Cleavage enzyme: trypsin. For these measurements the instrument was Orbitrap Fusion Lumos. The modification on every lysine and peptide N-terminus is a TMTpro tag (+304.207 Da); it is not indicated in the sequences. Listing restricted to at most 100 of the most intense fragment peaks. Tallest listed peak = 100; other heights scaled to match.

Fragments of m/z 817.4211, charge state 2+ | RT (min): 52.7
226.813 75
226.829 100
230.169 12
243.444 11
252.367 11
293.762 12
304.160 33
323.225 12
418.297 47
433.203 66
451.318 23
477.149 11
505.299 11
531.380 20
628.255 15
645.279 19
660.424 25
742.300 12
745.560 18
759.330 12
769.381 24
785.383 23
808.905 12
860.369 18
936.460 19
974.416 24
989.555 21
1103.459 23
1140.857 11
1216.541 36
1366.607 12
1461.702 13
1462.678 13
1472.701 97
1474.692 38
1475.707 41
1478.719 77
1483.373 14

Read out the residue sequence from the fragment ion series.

In neutral form, the 2+ precursor at m/z 817.4211 has a mass of 1632.828 Da.

y series, read from the C-terminus, starting from water plus a proton (19.018):
y2 304.160: +285.142 = maybe E + R, or V + W; order not shown
y3 433.203: +129.043 = E
y5 645.279: +212.076 = maybe D + P; order not shown
y6 759.330: +114.051 = N
y7 860.369: +101.039 = T
y8 974.416: +114.047 = N
y9 1103.459: +129.043 = E
y10 1216.541: +113.082 = L/I
From the last y ion to the intact peptide (MH+): 417.29 = L/I with the terminal +304.21

Reading the b ions from the N-terminus, with a proton (1.007) as the start:
b1 418.297: +417.290 = L/I with the terminal +304.21
b2 531.380: +113.083 = L/I
b3 660.424: +129.044 = E
b ion 989.555: +329.131 = a stretch of undetermined residues

Reading, N- to C-terminus: LLENTN(212.076 Da)E(285.142 Da) (unresolved stretches are given as masses). Read L as L or I.

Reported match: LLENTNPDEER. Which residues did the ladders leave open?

PD accounts for the 212.076 gap (calc. 212.080).
ER accounts for the 285.142 gap (calc. 285.144).
The peptide's calculated mass is 1632.828 Da.

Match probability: 0.99
Interpreted peaks: 304.160 y2 | 418.297 b1 | 433.203 y3 | 531.380 b2 | 628.255 y5-NH3 | 645.279 y5 | 660.424 b3 | 742.300 y6-NH3 | 759.330 y6 | 808.905 parent-NH3++ | 860.369 y7 | 974.416 y8 | 989.555 b6 | 1103.459 y9 | 1216.541 y10